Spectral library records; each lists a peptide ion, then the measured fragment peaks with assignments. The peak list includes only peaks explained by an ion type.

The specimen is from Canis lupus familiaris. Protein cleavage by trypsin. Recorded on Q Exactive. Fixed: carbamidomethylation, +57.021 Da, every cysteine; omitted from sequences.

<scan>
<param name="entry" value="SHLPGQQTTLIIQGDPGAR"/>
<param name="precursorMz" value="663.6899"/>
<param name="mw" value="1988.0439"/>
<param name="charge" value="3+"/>
<masses>101.072 110.072 155.082 175.119 200.619 225.098 226.119 242.150 251.151 283.139 310.662 320.172 338.183 341.668 366.179 374.691 383.203 400.230 411.198 416.209 425.216 466.732 475.740 492.258 523.277 532.278 572.280 620.314 682.330 683.313 700.338 748.370 813.420 926.507 932.461 950.471 1039.585 1045.548 1063.551 1176.640</masses>
<heights>6 8 1 8 3 16 2 3 3 4 2 1 14 3 3 3 8 100 4 2 2 9 1 2 4 2 11 5 2 4 18 4 18 7 8 5 2 5 9 5</heights>
<label>"imm Q" "imm H" "internal PG" "y1" "y4 2+" "b2" "internal PGA" "internal IQ" "internal HL" "internal PGQ" "b6 2+" "b3-H2O" "b3" "y7-H2O 2+" "b7-NH3 2+" "b7 2+" "y4-NH3" "y4" "internal PGQQ" "b8-H2O 2+" "b8 2+" "b9-H2O 2+" "b9 2+" "b5" "b10-H2O 2+" "b10 2+" "y6" "b6" "y7-H2O" "y7-NH3" "y7" "b7" "y8" "y9" "b9-H2O" "b9" "y10" "b10-H2O" "b10" "b11"</label>
</scan>
Chance of being right: 99%

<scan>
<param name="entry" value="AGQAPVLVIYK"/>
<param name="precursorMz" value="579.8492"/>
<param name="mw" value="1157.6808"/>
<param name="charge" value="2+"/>
<masses>101.071 129.066 129.102 130.086 136.076 141.103 147.113 169.097 169.134 172.108 185.165 186.087 197.128 200.104 213.160 229.130 240.098 249.160 257.125 268.166 277.155 292.166 300.167 310.176 310.213 311.135 312.228 326.243 328.162 409.281 416.270 423.258 425.310 522.362 635.413 734.481 831.534 902.572</masses>
<heights>100 40 13 7 11 2 18 4 21 8 5 29 33 6 12 13 5 4 77 8 2 4 4 25 53 1 4 5 13 56 12 19 1 14 14 6 44 12</heights>
<label>"a2" "b2" "y1-H2O" "y1-NH3" "imm Y" "internal AP-CO" "y1" "internal AP" "internal PV-CO" "internal QA-CO" "internal VL-CO" "internal GQ" "internal PV" "internal QA" "internal VL" "a3" "b3-NH3" "internal IY-CO" "b3" "internal APV" "internal IY" "y2-H2O" "a4" "y2" "internal PVL" "b4-NH3" "internal VLV" "internal LVI" "b4" "internal PVLV" "y7 2+" "y3" "internal VLVI" "internal PVLVI" "y5" "y6" "y7" "y8"</label>
</scan>
Chance of being right: 99%